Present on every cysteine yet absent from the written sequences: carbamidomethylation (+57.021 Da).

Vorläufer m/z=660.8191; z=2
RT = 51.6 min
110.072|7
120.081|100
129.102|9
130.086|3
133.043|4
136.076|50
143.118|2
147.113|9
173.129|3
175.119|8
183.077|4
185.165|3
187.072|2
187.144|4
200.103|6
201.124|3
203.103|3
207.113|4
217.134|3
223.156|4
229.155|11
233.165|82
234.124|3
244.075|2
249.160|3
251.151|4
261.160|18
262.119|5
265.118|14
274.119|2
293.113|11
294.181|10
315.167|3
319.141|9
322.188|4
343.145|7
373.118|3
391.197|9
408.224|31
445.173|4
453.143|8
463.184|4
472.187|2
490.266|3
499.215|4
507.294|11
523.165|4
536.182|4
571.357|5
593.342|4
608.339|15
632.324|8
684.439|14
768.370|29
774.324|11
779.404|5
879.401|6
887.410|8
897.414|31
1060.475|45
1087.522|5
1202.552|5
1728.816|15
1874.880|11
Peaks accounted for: 120.081 (immonium F) | 129.102 (y1-18) | 130.086 (y1-17) | 133.043 (immonium C(cam)) | 136.076 (immonium Y) | 147.113 (y1) | 173.129 (internal TV-28) | 201.124 (internal TV) | 233.165 (a2) | 234.124 (internal NF-28) | 261.160 (b2) | 262.119 (internal NF) | 265.118 (internal YE-28) | 293.113 (internal YE) | 294.181 (y2) | 315.167 (internal TVN) | 391.197 (y3-17) | 408.224 (y3) | 453.143 (internal YEC) | 490.266 (y4-17) | 507.294 (y4) | 608.339 (y5) | 768.370 (y6) | 879.401 (y7-18) | 897.414 (y7) | 1060.475 (y8)
Putative peptide: FIYECTVNFK (prob. 99%)
Modifications: only the fixed ones; Formula: C62H89N13O17S; Monoisotopic mass: 1319.6220 Da; Matched intensity: 71%; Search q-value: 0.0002; From protein: HPF/RaiA family ribosome-associated protein (FUT82_00310, A0A0B7H088); Position in protein: 47-56; Stretches of unproven order: F1-I2

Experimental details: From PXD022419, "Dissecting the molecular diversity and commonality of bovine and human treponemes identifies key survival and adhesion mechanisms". Experimental condition: organism: Treponema phagedenis; material: cell pellet. Protein cleavage by trypsin. Analysis was carried out on Q Exactive.